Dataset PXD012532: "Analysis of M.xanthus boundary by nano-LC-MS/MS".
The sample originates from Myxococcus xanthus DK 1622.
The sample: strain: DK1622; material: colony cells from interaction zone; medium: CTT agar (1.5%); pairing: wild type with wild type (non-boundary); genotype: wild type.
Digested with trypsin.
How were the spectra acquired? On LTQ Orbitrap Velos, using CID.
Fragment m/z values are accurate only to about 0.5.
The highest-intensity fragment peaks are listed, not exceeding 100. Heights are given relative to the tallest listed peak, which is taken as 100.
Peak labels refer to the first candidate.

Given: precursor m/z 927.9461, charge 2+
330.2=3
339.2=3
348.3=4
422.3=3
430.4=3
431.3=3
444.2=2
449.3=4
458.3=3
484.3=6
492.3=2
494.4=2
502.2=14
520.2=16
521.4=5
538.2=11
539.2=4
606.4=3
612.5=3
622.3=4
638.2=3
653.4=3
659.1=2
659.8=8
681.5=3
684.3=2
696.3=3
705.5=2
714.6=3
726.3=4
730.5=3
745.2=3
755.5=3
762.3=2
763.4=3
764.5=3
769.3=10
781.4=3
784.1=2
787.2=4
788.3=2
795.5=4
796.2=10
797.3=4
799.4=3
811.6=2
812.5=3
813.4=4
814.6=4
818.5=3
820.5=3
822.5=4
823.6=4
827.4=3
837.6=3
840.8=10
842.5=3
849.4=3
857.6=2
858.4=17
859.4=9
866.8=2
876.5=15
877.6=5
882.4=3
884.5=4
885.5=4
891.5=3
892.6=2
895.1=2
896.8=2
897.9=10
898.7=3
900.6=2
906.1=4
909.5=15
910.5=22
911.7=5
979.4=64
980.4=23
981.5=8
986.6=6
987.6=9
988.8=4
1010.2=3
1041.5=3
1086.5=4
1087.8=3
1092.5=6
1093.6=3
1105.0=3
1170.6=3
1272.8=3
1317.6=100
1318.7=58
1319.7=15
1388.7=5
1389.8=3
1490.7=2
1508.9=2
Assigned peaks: 622.3 is y5, 769.3 is y6, 882.4 is y7, 979.4 is y8, 1092.5 is y9, 1317.6 is y11, 1388.7 is y12, 796.2 is y14++, 538.2 is b5, 763.4 is b7, 876.5 is b8, 1086.5 is b10, 520.2 is b5-H2O, 858.4 is b8-H2O, 521.4 is b5-H2O isotope, 539.2 is b5 isotope, 980.4 is y8 isotope, 1093.6 is y9 isotope, 1318.7 is y11 isotope, 1389.8 is y12 isotope
Peptide call: TYTTAPQIPIFNDDMK
Reliability: 0.99
Other candidates: nothing close
Molecular formula: C83H127N19O27S | Calculated monoisotopic mass: 1853.8870 Da | Error: -5.0 ppm | Protein: Uncharacterized protein (MXAN_2036, Q1DAQ8) | Observed mass: 1853.878 Da